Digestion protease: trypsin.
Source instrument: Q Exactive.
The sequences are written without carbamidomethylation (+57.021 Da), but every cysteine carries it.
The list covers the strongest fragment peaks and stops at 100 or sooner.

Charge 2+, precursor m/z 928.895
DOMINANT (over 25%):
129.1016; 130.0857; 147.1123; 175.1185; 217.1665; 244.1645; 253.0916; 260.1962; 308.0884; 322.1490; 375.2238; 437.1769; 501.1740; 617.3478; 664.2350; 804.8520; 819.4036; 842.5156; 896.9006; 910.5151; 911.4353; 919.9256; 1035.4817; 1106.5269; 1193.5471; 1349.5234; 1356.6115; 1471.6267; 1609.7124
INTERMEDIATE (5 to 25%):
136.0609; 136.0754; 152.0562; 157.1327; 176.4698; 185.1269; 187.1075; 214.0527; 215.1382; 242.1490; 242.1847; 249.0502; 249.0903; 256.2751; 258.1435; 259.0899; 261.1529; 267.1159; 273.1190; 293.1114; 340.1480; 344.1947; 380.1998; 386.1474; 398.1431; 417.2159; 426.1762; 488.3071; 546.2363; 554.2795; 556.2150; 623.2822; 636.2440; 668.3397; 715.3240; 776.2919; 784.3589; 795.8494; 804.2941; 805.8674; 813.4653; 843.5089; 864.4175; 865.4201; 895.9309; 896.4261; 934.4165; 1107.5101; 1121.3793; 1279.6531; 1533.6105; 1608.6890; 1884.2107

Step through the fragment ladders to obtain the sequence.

For the precursor at m/z 928.895 in charge state 2+, the neutral mass is 1855.775 Da.

From the C-terminus, the y series, with water plus one proton (19.018) as its origin:
y1 147.1123: +128.0945 = K
y2 260.1962: +113.0839 = L/I
y3 375.2238: +115.0276 = D
y4 488.3071: +113.0833 = L/I
y5 617.3478: +129.0407 = E
y7 819.4036: +202.0558 = possibly D + S
y9 1035.4817: +216.0781 = possibly D + T, or E + S
y10 1106.5269: +71.0452 = A
y11 1193.5471: +87.0202 = S
y12 1356.6115: +163.0644 = Y
y13 1471.6267: +115.0152 = D
y14 1608.6890: +137.0623 = H
Spacing between the final y ion and MH+: 248.09 = possibly M(+15.99) + T

b fragments, read from the N-terminus, starting with one proton (1.007):
b2 249.0903: +248.0830 = possibly M(+15.99) + T
b3 386.1474: +137.0571 = H
b4 501.1740: +115.0266 = D
b5 664.2350: +163.0610 = Y

Putting the steps together: <gap 248.0830>HDYSA<gap 216.0781><gap 202.0558>ELDLK. This is not a full sequence. Read L as L or I.

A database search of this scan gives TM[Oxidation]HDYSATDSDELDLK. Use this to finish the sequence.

248.0830 = TM[Oxidation] (calculated 248.083)
216.0781 = TD (calculated 216.075)
202.0558 = SD (calculated 202.059)
Whole peptide: calculated 1855.778 Da, measured 1855.775.

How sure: very high, 99%
Annotated peaks: 129.1016: y(1)-H2O, 130.0857: y(1)-NH3, 136.0754: imm(Y), 147.1123: y(1), 242.1847: y(2)-H2O, 249.0903: b(2), 260.1962: y(2), 322.1490: b(3)-CH4SO, 375.2238: y(3), 386.1474: b(3), 437.1769: b(4)-CH4SO, 488.3071: y(4), 501.1740: b(4), 617.3478: y(5), 636.2440: a(5), 664.2350: b(5), 795.8494: y(14)-H2O++, 804.2941: b(7)-H2O, 804.8520: y(14)++, 819.4036: y(7), 1035.4817: y(9), 1106.5269: y(10), 1193.5471: y(11), 1356.6115: y(12), 1471.6267: y(13), 1608.6890: y(14)